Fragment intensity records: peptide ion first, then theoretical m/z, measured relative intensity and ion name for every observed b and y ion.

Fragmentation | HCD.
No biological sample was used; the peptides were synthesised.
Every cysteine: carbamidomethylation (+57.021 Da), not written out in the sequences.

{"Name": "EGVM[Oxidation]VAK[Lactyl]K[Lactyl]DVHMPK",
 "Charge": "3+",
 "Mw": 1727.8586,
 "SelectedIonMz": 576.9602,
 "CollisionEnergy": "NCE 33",
 "mass": [147.113, 187.071, 244.166, 256.636, 286.140, 306.170, 363.684, 375.206, 433.175, 463.742, 512.265, 563.800, 599.318, 611.333, 648.853, 722.370, 726.360, 803.397, 926.476, 1126.593, 1197.630, 1296.698],
 "intensity": [33, 20, 100, 10, 8, 12, 4, 36, 6, 12, 19, 46, 71, 21, 39, 18, 32, 2, 51, 20, 22, 3],
 "label": ["y1+", "b2+", "y2+", "y4++", "b3+", "y5++", "y6++", "y3+", "b4+", "y7++", "y4+", "y8++", "y9++", "y5+", "y10++", "y11++", "y6+", "b7+", "y7+", "y8+", "y9+", "y10+"]}

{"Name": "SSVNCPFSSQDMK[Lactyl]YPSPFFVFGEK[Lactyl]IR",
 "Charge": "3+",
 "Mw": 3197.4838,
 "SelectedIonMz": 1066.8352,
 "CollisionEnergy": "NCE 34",
 "mass": [175.119, 288.203, 388.183, 488.319, 656.358, 674.383, 821.452, 920.520, 1214.657, 1311.710, 1495.794, 1658.858],
 "intensity": [35, 11, 11, 10, 15, 34, 69, 44, 12, 48, 100, 14],
 "label": ["y1+", "y2+", "b4+", "y3+", "y10++", "y5+", "y6+", "y7+", "y9+", "y10+", "y12+", "y13+"]}

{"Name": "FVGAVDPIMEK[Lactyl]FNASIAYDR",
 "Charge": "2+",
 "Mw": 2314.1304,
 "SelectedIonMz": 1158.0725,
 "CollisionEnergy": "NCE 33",
 "mass": [175.119, 247.144, 304.166, 375.203, 474.271, 524.246, 724.362, 795.400, 863.927, 909.442, 1056.511, 1256.627, 1385.670, 1516.710, 1629.794, 1726.847, 1841.874],
 "intensity": [44, 17, 74, 27, 8, 29, 24, 13, 15, 24, 40, 43, 43, 53, 11, 100, 28],
 "label": ["y1+", "b2+", "b3+", "b4+", "b5+", "y4+", "y6+", "y7+", "y14++", "y8+", "y9+", "y10+", "y11+", "y12+", "y13+", "y14+", "y15+"]}

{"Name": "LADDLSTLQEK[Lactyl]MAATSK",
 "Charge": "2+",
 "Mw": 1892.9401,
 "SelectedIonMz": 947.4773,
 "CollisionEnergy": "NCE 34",
 "mass": [147.113, 185.128, 234.145, 300.155, 335.193, 406.230, 415.182, 477.267, 528.266, 608.307, 808.423, 829.430, 874.425, 937.466, 1065.525, 1086.531, 1178.609, 1279.656, 1366.688, 1479.772, 1709.826],
 "intensity": [22, 35, 25, 29, 34, 29, 61, 48, 11, 40, 29, 3, 3, 37, 51, 3, 40, 38, 100, 9, 4],
 "label": ["y1+", "b2+", "y2+", "b3+", "y3+", "y4+", "b4+", "y5+", "b5+", "y6+", "y7+", "b8+", "b16++", "y8+", "y9+", "b10+", "y10+", "y11+", "y12+", "y13+", "y15+"]}

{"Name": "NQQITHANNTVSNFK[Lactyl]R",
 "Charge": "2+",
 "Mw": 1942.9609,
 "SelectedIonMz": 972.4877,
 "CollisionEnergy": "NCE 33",
 "mass": [175.119, 243.109, 371.167, 375.235, 454.223, 484.251, 522.303, 576.294, 585.299, 636.346, 680.342, 722.358, 723.378, 730.866, 787.408, 793.395, 822.447, 851.437, 907.438, 923.495, 1021.481, 1037.537, 1122.529, 1151.580, 1221.597, 1222.617, 1308.629, 1359.676, 1460.724, 1569.740, 1573.808, 1701.867],
 "intensity": [22, 64, 82, 8, 1, 19, 8, 2, 6, 9, 18, 17, 39, 13, 6, 13, 15, 8, 11, 21, 4, 22, 3, 67, 4, 100, 2, 75, 90, 2, 22, 9],
 "label": ["y1+", "b2+", "b3+", "y2+", "b8++", "b4+", "y3+", "y9++", "b5+", "y4+", "y11++", "b6+", "y5+", "y12++", "y13++", "b7+", "y6+", "y14++", "b8+", "y7+", "b9+", "y8+", "b10+", "y9+", "b11+", "y10+", "b12+", "y11+", "y12+", "b14+", "y13+", "y14+"]}

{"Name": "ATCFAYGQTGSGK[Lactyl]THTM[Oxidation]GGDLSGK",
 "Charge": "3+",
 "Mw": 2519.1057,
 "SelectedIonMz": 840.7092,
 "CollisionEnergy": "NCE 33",
 "mass": [147.113, 173.092, 204.134, 291.166, 404.250, 560.259, 633.320, 688.827, 732.343, 760.854, 780.356, 811.378, 881.403, 903.918, 985.450, 1018.462, 1020.968, 1119.510, 1376.647, 1463.679, 1520.701, 1621.749],
 "intensity": [27, 34, 63, 92, 83, 13, 59, 35, 17, 59, 40, 73, 44, 100, 58, 53, 59, 37, 22, 17, 27, 19],
 "label": ["y1+", "b2+", "y2+", "y3+", "y4+", "y11++", "y7+", "y13++", "y14++", "y15++", "y8+", "y16++", "y9+", "y18++", "y19++", "y10+", "y20++", "y11+", "y13+", "y14+", "y15+", "y16+"]}

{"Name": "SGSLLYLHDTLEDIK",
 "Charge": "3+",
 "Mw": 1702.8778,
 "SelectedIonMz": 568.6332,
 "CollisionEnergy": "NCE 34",
 "mass": [145.061, 147.113, 232.093, 260.197, 345.177, 375.224, 485.746, 504.266, 542.288, 623.819, 680.361, 718.398, 736.903, 833.425, 970.484, 1083.568, 1246.631],
 "intensity": [53, 63, 37, 100, 5, 7, 47, 3, 27, 29, 33, 20, 9, 37, 59, 31, 17],
 "label": ["b2+", "y1+", "b3+", "y2+", "b4+", "y3+", "y8++", "y4+", "y9++", "y10++", "y11++", "y6+", "y12++", "y7+", "y8+", "y9+", "y10+"]}

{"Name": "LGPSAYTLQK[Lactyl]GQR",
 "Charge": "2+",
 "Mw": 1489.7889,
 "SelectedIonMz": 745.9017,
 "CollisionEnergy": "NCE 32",
 "mass": [171.113, 175.119, 268.166, 303.178, 360.199, 401.233, 426.235, 451.756, 533.288, 560.315, 589.298, 612.323, 658.846, 660.849, 688.374, 690.346, 801.458, 803.430, 902.505, 1065.569, 1131.604, 1136.606, 1223.638, 1316.684, 1320.691, 1377.712],
 "intensity": [8, 39, 4, 11, 27, 2, 10, 1, 1, 30, 4, 2, 1, 23, 37, 11, 29, 6, 100, 81, 1, 47, 16, 1, 3, 1],
 "label": ["b2+", "y1+", "b3+", "y2+", "y3+", "y6++", "b5+", "y7++", "y8++", "y4+", "b6+", "y10++", "b12++", "y11++", "y5+", "b7+", "y6+", "b8+", "y7+", "y8+", "b10+", "y9+", "y10+", "b12+", "y11+", "y12+"]}

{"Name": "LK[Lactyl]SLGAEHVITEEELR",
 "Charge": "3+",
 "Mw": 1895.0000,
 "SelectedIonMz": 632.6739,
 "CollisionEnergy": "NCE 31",
 "mass": [175.119, 201.123, 288.203, 314.207, 338.169, 401.239, 417.246, 445.235, 454.745, 514.324, 546.288, 560.822, 563.299, 627.820, 642.382, 675.331, 691.849, 740.388, 748.391, 771.425, 776.378, 791.907, 861.451, 889.463, 891.965, 908.484, 988.531, 1007.552, 1125.590, 1254.632, 1325.670, 1382.691, 1582.807],
 "intensity": [38, 14, 35, 74, 13, 25, 12, 2, 39, 1, 13, 2, 28, 10, 1, 18, 30, 9, 14, 8, 46, 100, 1, 95, 55, 12, 33, 2, 16, 12, 1, 7, 1],
 "label": ["y1+", "b3++", "y2+", "b2+", "y5++", "b3+", "y3+", "y7++", "b8++", "b4+", "y4+", "b10++", "y9++", "y10++", "b6+", "y5+", "y12++", "b13++", "y13++", "b7+", "y6+", "y14++", "b15++", "y7+", "y15++", "b8+", "y8+", "b9+", "y9+", "y10+", "y11+", "y12+", "y14+"]}

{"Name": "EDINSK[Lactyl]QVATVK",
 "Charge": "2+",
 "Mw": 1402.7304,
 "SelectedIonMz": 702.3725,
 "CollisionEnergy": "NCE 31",
 "mass": [147.113, 245.077, 246.181, 347.229, 358.161, 418.266, 423.258, 466.774, 517.334, 523.796, 529.262, 559.236, 629.320, 645.393, 845.509, 887.411, 932.541, 986.479, 1046.584, 1159.668],
 "intensity": [100, 56, 20, 62, 16, 54, 1, 4, 37, 3, 2, 1, 6, 24, 11, 21, 49, 8, 41, 6],
 "label": ["y1+", "b2+", "y2+", "y3+", "b3+", "y4+", "y7++", "y8++", "y5+", "y9++", "b9++", "b5+", "b11++", "y6+", "y7+", "b7+", "y8+", "b8+", "y9+", "y10+"]}

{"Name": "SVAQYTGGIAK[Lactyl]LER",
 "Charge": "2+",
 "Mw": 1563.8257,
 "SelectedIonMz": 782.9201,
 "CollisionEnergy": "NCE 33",
 "mass": [175.119, 187.108, 258.145, 304.162, 386.203, 417.246, 549.267, 590.322, 617.362, 688.399, 858.504, 915.526, 1016.573, 1179.637, 1307.695, 1378.733],
 "intensity": [100, 41, 32, 4, 14, 4, 12, 6, 5, 28, 15, 36, 70, 53, 6, 7],
 "label": ["y1+", "b2+", "b3+", "y2+", "b4+", "y3+", "b5+", "y10++", "y4+", "y5+", "y7+", "y8+", "y9+", "y10+", "y11+", "y12+"]}

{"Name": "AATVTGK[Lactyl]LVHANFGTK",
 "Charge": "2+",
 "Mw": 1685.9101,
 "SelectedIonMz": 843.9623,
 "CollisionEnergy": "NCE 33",
 "mass": [143.081, 147.113, 244.129, 248.160, 305.182, 343.198, 444.245, 452.250, 501.267, 566.293, 593.833, 622.343, 637.330, 672.867, 701.383, 722.401, 772.925, 774.389, 808.444, 814.467, 873.458, 986.542, 1050.594, 1186.658, 1235.674, 1243.679, 1344.727, 1443.795, 1544.843],
 "intensity": [11, 21, 74, 10, 18, 10, 7, 15, 5, 29, 7, 12, 43, 35, 5, 14, 16, 85, 4, 4, 59, 47, 7, 20, 8, 77, 100, 12, 6],
 "label": ["b2+", "y1+", "b3+", "y2+", "y3+", "b4+", "b5+", "y4+", "b6+", "y5+", "y10++", "y11++", "y6+", "y12++", "b7+", "y13++", "y14++", "y7+", "y15++", "b8+", "y8+", "y9+", "b10+", "y10+", "b12+", "y11+", "y12+", "y13+", "y14+"]}

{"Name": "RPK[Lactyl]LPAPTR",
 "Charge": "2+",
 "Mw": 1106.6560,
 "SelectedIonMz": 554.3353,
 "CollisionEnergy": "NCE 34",
 "mass": [175.119, 332.711, 368.229, 454.277, 476.285, 541.309, 567.361, 654.393, 735.451, 854.509, 933.552, 951.562],
 "intensity": [100, 10, 7, 5, 19, 31, 28, 18, 77, 10, 34, 78],
 "label": ["y1+", "b5++", "b6++", "b3+", "y8++", "y5+", "b4+", "y6+", "b6+", "y7+", "b8+", "y8+"]}

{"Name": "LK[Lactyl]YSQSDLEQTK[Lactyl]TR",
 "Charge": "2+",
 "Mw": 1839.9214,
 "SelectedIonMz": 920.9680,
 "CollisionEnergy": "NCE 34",
 "mass": [175.119, 276.167, 314.207, 476.283, 477.271, 564.303, 577.330, 692.361, 705.389, 779.393, 834.432, 894.420, 947.516, 1007.504, 1062.543, 1149.575, 1277.633, 1364.665, 1365.653, 1527.729],
 "intensity": [16, 8, 87, 12, 16, 5, 18, 1, 26, 1, 26, 1, 36, 1, 26, 64, 21, 76, 43, 100],
 "label": ["y1+", "y2+", "b2+", "y3+", "b3+", "b4+", "y4+", "b5+", "y5+", "b6+", "y6+", "b7+", "y7+", "b8+", "y8+", "y9+", "y10+", "y11+", "b11+", "y12+"]}